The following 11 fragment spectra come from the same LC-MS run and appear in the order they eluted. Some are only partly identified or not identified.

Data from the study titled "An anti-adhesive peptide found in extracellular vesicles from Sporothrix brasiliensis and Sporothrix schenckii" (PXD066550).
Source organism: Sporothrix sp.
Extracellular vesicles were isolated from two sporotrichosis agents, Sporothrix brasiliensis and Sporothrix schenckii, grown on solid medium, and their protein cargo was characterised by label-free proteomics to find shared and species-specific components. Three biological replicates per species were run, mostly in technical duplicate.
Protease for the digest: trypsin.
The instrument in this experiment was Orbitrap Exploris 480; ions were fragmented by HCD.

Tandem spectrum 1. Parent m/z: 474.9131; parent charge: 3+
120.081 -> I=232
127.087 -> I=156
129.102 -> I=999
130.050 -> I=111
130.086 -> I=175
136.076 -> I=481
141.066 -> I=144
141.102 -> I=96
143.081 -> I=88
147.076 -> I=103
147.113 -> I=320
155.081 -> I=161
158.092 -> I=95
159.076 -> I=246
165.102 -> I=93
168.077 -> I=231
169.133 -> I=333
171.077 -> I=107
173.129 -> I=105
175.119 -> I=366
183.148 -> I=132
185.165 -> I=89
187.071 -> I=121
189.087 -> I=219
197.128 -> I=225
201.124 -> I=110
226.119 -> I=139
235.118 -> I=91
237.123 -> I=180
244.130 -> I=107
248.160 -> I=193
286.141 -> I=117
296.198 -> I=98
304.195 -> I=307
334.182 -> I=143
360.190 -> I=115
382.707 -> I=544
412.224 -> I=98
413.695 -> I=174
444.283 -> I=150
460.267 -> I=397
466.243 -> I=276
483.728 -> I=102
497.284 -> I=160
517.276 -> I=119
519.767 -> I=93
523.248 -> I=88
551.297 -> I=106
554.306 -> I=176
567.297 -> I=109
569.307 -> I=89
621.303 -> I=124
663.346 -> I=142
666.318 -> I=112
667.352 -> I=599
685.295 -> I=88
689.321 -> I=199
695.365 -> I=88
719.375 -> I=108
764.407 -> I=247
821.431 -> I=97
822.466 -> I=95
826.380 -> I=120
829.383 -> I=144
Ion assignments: y1-NH3 = 158.092, a2 = 159.076, y1 = 175.119, b2 = 187.071, y12+++ = 412.224, y8++ = 413.695, y5 = 517.276, y10++ = 519.767, y11++ = 569.307, y7 = 689.321, y8 = 826.380
Shortlist:
1) GEPVVLHGDGSPTR via the M+2 peak - 0.90
Matched intensity: 14%

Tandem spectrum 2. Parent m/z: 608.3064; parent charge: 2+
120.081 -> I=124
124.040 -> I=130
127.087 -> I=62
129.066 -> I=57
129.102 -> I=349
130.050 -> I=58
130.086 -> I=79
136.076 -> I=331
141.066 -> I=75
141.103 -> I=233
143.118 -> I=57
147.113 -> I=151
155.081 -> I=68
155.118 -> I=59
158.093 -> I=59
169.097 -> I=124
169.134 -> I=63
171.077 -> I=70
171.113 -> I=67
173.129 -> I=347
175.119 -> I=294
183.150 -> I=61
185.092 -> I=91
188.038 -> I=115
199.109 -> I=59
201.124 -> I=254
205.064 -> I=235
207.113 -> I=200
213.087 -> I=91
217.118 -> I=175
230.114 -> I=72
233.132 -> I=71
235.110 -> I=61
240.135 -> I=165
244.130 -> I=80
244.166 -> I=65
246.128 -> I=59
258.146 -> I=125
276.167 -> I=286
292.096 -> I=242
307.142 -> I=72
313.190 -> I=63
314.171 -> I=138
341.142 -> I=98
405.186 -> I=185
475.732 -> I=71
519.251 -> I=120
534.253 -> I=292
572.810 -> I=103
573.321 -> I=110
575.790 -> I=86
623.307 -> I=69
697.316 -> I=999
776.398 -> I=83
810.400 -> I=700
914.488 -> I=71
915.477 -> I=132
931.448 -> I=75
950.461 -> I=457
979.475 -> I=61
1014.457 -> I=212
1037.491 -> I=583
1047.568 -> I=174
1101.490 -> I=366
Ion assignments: y1-H2O = 129.102, y1-NH3 = 130.086, y1 = 147.113, a2 = 185.092, b2 = 213.087, y2 = 307.142, b3 = 341.142, y6 = 776.398
Shortlist:
1) PDQVVEQIC[Carbamidomethyl]K - 0.70
2) another sequence or form - 0.30

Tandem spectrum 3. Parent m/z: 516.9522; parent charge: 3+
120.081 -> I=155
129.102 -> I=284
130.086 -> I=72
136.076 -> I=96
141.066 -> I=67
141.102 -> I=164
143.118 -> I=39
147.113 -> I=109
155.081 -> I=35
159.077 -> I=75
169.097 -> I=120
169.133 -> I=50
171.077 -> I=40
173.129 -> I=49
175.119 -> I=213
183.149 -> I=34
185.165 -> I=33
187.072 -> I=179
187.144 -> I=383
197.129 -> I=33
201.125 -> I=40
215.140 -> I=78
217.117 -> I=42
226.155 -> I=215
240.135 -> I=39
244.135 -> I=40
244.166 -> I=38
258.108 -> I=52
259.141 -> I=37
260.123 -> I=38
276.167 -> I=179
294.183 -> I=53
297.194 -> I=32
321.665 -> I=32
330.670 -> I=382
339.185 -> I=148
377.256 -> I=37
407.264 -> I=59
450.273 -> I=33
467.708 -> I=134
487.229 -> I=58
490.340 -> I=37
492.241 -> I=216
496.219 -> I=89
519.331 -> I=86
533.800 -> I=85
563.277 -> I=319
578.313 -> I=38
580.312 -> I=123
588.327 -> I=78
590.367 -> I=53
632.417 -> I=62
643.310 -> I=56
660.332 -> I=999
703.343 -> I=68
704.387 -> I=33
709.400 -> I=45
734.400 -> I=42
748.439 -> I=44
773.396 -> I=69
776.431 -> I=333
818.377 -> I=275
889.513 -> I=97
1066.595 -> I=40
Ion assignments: internal AP-CO = 141.102, a2 = 159.077, internal AP = 169.097, internal PV-CO = 169.133, y1 = 175.119, b2 = 187.072, internal PV = 197.129, internal PK = 226.155, b3 = 258.108, y2-NH3 = 259.141, y2 = 276.167, internal PPV = 294.183, internal APK = 297.194, y6-H2O++ = 321.665, y6++ = 330.670, b7++ = 339.185, internal PPVL = 407.264, y4 = 492.241, internal PKPPV = 519.331, y10++ = 533.800, y5 = 563.277, b6 = 580.312, internal PKPPVL = 632.417, y6-NH3 = 643.310, y6 = 660.332, a8 = 748.439, b8 = 776.431, b9 = 889.513, y10 = 1066.595
Shortlist:
1) ADAPKPPVLPASETR - 0.99
Precursor error: +2.6 ppm
Matched intensity: 62%

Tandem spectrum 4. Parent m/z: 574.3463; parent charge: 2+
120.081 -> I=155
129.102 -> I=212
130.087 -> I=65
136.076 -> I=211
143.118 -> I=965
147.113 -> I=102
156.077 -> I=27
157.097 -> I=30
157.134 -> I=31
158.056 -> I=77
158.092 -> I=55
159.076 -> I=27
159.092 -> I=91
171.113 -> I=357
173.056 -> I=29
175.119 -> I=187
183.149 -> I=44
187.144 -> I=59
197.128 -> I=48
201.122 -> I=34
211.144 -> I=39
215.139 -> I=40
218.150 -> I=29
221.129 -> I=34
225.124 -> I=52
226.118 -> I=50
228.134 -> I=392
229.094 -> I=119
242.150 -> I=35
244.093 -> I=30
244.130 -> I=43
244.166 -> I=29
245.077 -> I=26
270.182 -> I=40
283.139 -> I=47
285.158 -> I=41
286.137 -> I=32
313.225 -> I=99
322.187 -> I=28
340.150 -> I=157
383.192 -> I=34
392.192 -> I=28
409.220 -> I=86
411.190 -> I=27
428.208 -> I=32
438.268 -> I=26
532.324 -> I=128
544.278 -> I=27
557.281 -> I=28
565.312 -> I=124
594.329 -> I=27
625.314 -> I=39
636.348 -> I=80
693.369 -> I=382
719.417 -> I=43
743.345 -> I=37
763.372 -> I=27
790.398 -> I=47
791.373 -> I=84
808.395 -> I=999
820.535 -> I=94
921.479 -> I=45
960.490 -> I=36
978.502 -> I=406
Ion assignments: -
Shortlist: unassigned

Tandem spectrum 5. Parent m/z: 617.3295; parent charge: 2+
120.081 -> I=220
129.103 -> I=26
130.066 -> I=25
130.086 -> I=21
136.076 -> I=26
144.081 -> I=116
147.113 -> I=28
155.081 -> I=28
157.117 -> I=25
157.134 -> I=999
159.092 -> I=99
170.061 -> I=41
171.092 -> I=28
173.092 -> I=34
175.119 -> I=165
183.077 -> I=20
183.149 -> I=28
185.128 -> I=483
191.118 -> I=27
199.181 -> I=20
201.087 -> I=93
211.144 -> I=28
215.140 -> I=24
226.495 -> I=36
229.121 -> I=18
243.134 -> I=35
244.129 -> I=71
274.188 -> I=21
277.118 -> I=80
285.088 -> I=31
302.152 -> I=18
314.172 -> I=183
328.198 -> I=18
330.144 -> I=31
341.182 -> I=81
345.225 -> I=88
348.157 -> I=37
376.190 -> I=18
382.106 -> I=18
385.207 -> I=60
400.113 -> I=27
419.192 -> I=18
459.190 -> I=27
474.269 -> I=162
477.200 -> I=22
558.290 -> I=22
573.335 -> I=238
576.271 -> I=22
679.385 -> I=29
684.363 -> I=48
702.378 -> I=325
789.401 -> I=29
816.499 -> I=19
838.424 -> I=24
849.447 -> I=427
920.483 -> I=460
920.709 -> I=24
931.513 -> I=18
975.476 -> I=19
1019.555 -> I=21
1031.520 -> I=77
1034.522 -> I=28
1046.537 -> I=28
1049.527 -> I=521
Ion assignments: -
Shortlist: no reliable match

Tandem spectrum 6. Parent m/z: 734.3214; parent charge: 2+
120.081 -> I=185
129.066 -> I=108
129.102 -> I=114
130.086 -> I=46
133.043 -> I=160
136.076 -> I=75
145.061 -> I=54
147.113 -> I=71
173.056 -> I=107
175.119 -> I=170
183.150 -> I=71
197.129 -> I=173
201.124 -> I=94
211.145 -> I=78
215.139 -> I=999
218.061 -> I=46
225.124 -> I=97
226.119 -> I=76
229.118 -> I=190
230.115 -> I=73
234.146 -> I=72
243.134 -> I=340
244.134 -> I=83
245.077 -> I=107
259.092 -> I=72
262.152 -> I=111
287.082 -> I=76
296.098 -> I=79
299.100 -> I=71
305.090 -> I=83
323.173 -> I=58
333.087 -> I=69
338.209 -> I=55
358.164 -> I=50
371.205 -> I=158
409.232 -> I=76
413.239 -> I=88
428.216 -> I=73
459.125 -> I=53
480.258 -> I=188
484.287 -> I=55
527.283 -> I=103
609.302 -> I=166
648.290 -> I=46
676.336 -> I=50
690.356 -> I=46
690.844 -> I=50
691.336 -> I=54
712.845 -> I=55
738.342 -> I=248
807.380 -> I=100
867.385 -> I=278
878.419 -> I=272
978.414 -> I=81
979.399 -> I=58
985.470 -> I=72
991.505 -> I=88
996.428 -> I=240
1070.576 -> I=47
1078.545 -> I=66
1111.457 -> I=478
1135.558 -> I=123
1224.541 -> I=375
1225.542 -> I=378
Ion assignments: y1-H2O = 129.102, y1-NH3 = 130.086, C(cam) immonium = 133.043, Y immonium = 136.076, a1 = 145.061, y1 = 147.113, b1 = 173.056, y2 = 234.146, a2 = 305.090, b2 = 333.087, y3 = 371.205, b4-H2O = 459.125, y4 = 484.287, y6 = 807.380, y7 = 878.419, y8 = 991.505, y9 = 1078.545, y10 = 1135.558
Shortlist:
1) [Carbamyl]-EC[Carbamidomethyl]GSIAC[Carbamidomethyl]YLHSK - 0.85
2) another sequence or form - 0.15
Precursor error: +0.0 ppm
Matched intensity: 21%

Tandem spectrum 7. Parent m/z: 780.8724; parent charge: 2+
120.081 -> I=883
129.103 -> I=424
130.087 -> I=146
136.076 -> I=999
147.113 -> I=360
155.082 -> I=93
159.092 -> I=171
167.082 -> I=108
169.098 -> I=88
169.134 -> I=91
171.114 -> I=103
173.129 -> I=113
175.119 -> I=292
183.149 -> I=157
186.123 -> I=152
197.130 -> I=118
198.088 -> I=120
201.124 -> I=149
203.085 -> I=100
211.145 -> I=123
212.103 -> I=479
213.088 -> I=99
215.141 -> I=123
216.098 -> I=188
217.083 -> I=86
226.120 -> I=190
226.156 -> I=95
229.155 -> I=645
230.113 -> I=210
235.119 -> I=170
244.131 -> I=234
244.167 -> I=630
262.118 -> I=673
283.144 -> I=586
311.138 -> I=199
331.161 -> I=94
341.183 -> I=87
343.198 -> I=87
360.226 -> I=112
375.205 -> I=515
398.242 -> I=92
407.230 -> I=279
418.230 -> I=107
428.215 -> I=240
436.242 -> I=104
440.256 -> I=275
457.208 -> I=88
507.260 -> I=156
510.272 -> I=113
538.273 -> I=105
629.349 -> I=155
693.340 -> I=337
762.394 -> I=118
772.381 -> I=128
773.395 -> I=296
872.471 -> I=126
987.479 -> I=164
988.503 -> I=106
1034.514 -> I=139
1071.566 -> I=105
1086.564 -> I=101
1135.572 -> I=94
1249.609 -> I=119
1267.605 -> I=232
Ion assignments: F immonium = 120.081, y1-H2O = 129.103, y1-NH3 = 130.087, Y immonium = 136.076, y1 = 147.113, W immonium = 159.092, y2-NH3 = 229.155, a2 = 283.144, b2 = 311.138, y3-NH3 = 343.198, y3 = 360.226, y4 = 507.260, y5 = 693.340, y8 = 1034.514, y9-CH4SO = 1071.566, y9 = 1135.572, y10 = 1249.609
Shortlist:
1) YFNTNNIWM[Oxidation]NVK via the M+1 peak - 0.99
Matched intensity: 40%

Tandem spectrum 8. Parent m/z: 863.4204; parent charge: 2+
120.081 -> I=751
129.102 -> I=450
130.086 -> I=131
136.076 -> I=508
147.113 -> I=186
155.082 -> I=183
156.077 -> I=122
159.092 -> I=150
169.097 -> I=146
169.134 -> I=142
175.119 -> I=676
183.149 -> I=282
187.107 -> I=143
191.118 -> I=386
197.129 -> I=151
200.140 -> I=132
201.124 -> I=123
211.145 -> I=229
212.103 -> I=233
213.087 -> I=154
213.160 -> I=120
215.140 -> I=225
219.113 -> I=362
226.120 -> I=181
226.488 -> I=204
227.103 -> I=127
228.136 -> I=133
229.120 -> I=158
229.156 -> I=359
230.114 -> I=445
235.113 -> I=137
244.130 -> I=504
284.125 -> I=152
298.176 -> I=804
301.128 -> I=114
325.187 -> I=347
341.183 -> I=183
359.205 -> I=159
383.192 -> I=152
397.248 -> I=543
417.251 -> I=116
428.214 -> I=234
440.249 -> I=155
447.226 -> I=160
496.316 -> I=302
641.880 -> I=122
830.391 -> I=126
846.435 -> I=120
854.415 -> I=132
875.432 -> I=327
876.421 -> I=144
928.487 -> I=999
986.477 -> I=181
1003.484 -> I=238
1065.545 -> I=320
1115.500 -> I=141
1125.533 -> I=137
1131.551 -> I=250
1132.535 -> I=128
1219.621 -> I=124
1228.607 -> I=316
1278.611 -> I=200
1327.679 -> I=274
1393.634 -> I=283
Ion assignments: F immonium = 120.081, y1 = 175.119, a2 = 191.118, b2 = 219.113, y3 = 417.251, b4 = 447.226, p-NH3++ = 854.415, y7 = 875.432, y8 = 1003.484, y9 = 1131.551, y10 = 1278.611, y11 = 1393.634
Shortlist:
1) AFLDFQQTQNDLER via the M+1 peak - 0.99
Matched intensity: 24%

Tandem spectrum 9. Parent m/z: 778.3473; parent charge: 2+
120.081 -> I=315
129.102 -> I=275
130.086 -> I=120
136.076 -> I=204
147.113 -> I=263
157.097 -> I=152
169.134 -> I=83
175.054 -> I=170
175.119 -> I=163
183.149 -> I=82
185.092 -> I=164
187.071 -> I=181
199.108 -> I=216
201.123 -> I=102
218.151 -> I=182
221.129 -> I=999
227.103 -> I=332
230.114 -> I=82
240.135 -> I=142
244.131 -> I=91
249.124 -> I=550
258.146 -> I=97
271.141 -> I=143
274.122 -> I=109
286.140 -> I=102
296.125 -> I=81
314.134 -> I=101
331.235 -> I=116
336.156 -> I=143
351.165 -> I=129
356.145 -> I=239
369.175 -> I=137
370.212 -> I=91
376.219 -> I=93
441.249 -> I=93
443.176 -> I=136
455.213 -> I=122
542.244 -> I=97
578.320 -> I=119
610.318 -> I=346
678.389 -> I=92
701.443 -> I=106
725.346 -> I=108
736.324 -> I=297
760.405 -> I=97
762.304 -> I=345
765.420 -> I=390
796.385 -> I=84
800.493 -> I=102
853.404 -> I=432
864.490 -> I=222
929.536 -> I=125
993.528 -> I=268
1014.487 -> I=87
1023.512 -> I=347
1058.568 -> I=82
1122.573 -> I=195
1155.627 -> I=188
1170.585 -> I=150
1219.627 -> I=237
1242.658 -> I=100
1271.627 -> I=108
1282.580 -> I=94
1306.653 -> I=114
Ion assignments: -
Shortlist: unassigned

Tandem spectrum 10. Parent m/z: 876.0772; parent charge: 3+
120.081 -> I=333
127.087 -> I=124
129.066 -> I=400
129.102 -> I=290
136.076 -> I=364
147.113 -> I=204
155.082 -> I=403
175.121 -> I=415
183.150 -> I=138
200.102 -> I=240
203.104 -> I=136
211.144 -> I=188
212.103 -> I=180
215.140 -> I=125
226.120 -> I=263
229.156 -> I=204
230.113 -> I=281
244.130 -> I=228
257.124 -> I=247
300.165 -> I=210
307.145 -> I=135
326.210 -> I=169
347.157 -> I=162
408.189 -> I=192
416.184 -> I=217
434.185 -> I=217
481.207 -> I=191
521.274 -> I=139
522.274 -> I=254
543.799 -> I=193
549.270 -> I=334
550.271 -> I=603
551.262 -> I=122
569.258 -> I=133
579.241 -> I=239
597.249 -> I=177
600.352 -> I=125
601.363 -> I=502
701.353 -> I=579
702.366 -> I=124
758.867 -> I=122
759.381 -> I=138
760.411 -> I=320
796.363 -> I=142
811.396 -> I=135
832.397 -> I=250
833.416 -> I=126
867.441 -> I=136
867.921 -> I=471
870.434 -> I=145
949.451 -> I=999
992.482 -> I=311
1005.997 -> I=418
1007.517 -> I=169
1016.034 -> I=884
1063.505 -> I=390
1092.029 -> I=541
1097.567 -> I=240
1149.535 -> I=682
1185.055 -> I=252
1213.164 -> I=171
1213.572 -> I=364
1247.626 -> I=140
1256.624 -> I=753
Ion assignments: F immonium = 120.081, b2 = 129.066, Y immonium = 136.076, y1 = 175.121, b3 = 200.102, b4 = 257.124, y9++ = 543.799, y5 = 601.363, y12++ = 701.353, y13++ = 758.867, y14++ = 832.397, y15++ = 867.921, y16++ = 949.451, y17++ = 1005.997, y18++ = 1063.505, y19++ = 1092.029, y20++ = 1149.535, y21++ = 1185.055, y22++ = 1213.572
Shortlist:
1) GAAGADGDIYAFDAEDVDRDLIAER via the M+1 peak - 0.99
Matched intensity: 43%

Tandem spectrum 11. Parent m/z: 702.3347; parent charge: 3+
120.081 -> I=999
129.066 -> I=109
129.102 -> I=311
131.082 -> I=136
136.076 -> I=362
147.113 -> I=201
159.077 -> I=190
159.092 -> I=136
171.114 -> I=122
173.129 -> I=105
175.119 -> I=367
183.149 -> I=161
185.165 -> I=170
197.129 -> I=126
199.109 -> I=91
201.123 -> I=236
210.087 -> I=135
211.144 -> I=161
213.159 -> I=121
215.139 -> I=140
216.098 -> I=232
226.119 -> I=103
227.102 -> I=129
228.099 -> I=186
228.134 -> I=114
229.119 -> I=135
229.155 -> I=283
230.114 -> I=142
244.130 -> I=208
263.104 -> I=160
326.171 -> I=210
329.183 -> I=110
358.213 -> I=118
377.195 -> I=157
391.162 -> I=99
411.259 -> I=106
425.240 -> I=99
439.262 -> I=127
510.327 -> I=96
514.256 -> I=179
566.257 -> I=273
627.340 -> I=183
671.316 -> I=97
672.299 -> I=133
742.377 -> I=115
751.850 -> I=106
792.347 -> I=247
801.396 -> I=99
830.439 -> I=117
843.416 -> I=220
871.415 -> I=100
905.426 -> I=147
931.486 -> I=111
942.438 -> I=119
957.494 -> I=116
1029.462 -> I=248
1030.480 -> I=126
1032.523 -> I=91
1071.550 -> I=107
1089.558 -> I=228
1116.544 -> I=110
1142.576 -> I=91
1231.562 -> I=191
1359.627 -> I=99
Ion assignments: a2 = 131.082, b2 = 159.077, y1 = 175.119, b3-H2O = 228.099, y3 = 377.195, y4 = 514.256, y5 = 627.340, y11-H2O++ = 671.316, y6 = 742.377, y7 = 843.416, y9 = 1116.544, y10 = 1231.562, y11 = 1359.627
Shortlist:
1) GTSASQ[Deamidated]IVQDC[Carbamidomethyl]LTDLHAMR via the M+1 peak - 0.70
2) GTSASQIVQ[Deamidated]DC[Carbamidomethyl]LTDLHAMR via the M+1 peak - 0.10
3) GTSASQIVQDC[Carbamidomethyl]LTDLHAMR via the M+2 peak - 0.10
A deamidated peptide is hard to tell from a heavier isotope of the unmodified one.